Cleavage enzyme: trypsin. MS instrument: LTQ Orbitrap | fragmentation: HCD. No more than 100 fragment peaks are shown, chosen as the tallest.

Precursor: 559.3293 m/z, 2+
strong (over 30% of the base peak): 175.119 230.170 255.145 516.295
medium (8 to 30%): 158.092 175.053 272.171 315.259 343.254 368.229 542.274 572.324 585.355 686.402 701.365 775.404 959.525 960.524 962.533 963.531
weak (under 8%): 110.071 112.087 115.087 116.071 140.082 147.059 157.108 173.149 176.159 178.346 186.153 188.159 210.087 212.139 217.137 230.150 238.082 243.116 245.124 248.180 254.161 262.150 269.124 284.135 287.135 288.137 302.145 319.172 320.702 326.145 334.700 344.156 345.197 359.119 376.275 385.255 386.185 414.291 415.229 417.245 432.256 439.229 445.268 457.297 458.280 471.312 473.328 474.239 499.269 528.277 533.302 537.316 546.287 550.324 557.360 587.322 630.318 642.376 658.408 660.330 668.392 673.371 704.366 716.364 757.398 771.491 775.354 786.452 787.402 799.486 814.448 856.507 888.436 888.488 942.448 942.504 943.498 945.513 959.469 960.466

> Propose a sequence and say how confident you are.
[TMT6plex]-LAGNTLGSR (confident)

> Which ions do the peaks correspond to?
230.170 whole tag, 175.119 y1, 686.402 b5, 775.404 y8, 158.092 y1-NH3, 585.355 b4, 343.254 b1, 315.259 a1, 704.366 y7, 658.408 a5, 414.291 b2, 302.145 y3-NH3, 856.507 b7, 112.087 R-NH3 immonium, 471.312 b3, 799.486 b6, 550.324 p-H2O 2+, 668.392 b5-H2O, 432.256 y4, 245.124 y2-NH3, 319.172 y3, 771.491 a6, 415.229 y4-NH3, 344.156 int. AGNT, 157.108 y1-H2O, 557.360 a4, 533.302 y5, 757.398 y8-H2O, 630.318 y6-NH3, 262.150 y2

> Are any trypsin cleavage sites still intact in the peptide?
Count: 0.

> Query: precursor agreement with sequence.
Taking 559.3300 as the calculated m/z, the error equals -1.2 ppm.

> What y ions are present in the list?
y1, y2, y3, y4, y5, y7 and y8.